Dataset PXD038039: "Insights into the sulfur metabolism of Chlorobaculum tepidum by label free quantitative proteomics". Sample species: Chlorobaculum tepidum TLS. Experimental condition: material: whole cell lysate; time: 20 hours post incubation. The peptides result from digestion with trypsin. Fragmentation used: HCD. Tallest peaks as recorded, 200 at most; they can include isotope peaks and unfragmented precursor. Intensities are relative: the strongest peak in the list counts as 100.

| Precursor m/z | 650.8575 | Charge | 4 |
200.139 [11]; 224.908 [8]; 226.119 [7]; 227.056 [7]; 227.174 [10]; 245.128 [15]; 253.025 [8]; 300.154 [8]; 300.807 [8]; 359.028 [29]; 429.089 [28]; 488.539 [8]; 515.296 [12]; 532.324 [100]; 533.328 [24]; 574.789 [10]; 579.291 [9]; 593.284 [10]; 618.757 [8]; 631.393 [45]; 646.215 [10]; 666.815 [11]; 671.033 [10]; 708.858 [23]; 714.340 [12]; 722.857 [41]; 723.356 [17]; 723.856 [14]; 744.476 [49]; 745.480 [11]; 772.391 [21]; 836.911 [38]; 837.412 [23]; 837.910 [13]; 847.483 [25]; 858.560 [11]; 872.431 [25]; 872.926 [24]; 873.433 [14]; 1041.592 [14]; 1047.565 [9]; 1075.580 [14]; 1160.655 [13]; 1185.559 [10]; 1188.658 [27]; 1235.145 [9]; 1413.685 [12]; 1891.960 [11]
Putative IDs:
1) MKPQNLHFDYGLVEAILVPFIR (high, 90%)
Share of listed intensity explained: 60%
Backbone bonds with an ion: 8 of 21
Source protein: NH(3)-dependent NAD(+) synthetase (nadE, Q8KEX2)
Location: 1-22
Observed mass: 2599.401 Da
Order taken from the database: M1-N5, L6-L12, P19-R22
Peaks accounted for:
532.324	y4
631.393	y5 +V
744.476	y6 +L
300.154	b5^2
722.857	b12^2
772.391	b13^2 +V
836.911	b14^2 +E
872.431	b15^2 +A
515.296	y4-NH3
714.340	b12-NH3^2
226.119	internal PQ
227.174	internal IL
245.128	internal PF
533.328	y4 iso1
723.356	b12^2 iso1
723.856	b12^2 iso2
745.480	y6 iso1
837.412	b14^2 iso1
837.910	b14^2 iso2
872.926	b15^2 iso1
873.433	b15^2 iso2